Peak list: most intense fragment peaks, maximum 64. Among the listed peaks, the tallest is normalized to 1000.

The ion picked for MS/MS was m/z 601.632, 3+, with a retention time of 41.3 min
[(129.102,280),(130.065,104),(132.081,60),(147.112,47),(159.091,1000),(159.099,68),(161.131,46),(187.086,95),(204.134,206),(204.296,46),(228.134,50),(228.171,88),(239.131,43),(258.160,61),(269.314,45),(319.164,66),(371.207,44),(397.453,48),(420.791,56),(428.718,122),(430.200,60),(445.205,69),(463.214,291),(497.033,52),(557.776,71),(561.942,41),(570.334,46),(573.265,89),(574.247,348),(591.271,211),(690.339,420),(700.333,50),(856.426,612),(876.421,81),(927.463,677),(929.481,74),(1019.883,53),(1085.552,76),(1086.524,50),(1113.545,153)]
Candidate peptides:
1) (cam)-VVRASNGDAWVQGSDGK, probability 55%
Neutral mass: 1801.874 Da
What each peak is:
[(129.102,280) = a1,(130.065,104) = ?,(132.081,60) = ?,(147.112,47) = y1,(159.091,1000) = imm W,(159.099,68) = ?,(161.131,46) = ?,(187.086,95) = ?,(204.134,206) = y2,(204.296,46) = ?,(228.134,50) = internal VQ,(228.171,88) = a2,(239.131,43) = ?,(258.160,61) = ?,(269.314,45) = ?,(319.164,66) = y3,(371.207,44) = b7++,(397.453,48) = ?,(420.791,56) = ?,(428.718,122) = b8++,(430.200,60) = y8-NH3++,(445.205,69) = y5-H2O,(463.214,291) = y5,(497.033,52) = ?,(557.776,71) = ?,(561.942,41) = ?,(570.334,46) = b5,(573.265,89) = y6-H2O,(574.247,348) = y6-NH3,(591.271,211) = y6,(690.339,420) = y7,(700.333,50) = ?,(856.426,612) = b8,(876.421,81) = y8,(927.463,677) = b9,(929.481,74) = ?,(1019.883,53) = ?,(1085.552,76) = a10,(1086.524,50) = ?,(1113.545,153) = b10]

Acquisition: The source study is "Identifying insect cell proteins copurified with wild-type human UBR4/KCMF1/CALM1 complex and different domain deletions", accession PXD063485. Sample organism: Trichoplusia ni. The sample: strain: High Five cells; material: purified recombinant human UBR4/KCMF1/CALM1 complex with copurified insect proteins; extract: HisTrap affinity and size-exclusion purification. Cleavage enzyme: trypsin. Fragmentation was carried out by HCD, with Orbitrap Exploris 480 as the instrument.